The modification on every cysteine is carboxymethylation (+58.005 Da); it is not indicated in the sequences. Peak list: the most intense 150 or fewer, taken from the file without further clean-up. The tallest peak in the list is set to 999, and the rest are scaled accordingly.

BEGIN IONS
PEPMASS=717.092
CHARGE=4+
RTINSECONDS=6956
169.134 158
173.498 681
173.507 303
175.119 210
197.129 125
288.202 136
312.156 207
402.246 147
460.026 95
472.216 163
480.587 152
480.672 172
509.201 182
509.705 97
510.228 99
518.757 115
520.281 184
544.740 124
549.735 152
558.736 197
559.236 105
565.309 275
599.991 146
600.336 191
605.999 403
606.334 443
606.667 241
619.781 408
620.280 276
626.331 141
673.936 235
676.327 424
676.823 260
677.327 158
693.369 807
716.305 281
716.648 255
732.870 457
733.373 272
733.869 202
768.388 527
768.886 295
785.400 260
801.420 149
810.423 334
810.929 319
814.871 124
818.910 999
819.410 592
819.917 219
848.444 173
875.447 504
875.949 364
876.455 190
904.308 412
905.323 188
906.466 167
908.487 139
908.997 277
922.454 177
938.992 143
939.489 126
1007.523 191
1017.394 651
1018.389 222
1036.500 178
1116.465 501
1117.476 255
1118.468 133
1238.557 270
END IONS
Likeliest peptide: GDDRCSPDLVLTALLSDNHGATYAFR
Confidence: fairly high
Alternative assignments: -
Modifications: only the fixed ones | Calculated monoisotopic mass: 2864.3399 Da | Explained intensity: 54% | Observed mass: 2864.339 Da
Ions assigned: 175.119: y(1)+; 509.201: b(9)++; 509.705: b(9)++ isotope; 518.757: y(9)++; 549.735: b(10)-H2O++; 558.736: b(10)++; 559.236: b(10)++ isotope; 619.781: y(11)++; 620.280: y(11)++ isotope; 676.327: y(12)++; 676.823: y(12)++ isotope; 677.327: y(12)++ 2nd isotope; 732.870: y(13)++; 733.373: y(13)++ isotope; 733.869: y(13)++ 2nd isotope; 768.388: y(14)++; 768.886: y(14)++ isotope; 785.400: y(7)+; 818.910: y(15)++; 819.410: y(15)++ isotope; 819.917: y(15)++ 2nd isotope; 875.447: y(16)++; 875.949: y(16)++ isotope; 876.455: y(16)++ 2nd isotope; 904.308: b(8)+; 922.454: y(8)+; 1017.394: b(9)+; 1018.389: b(9)+ isotope; 1036.500: y(9)+; 1116.465: b(10)+; 1117.476: b(10)+ isotope; 1238.557: y(11)+

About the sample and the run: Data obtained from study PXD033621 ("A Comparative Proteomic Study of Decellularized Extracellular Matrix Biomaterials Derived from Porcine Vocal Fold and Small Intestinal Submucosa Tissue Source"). The sample was prepared from Sus scrofa. Experimental condition: material: vocal fold; treatment: native (not decellularized). Cleaved with trypsin. The mass spectrometer was Orbitrap Fusion.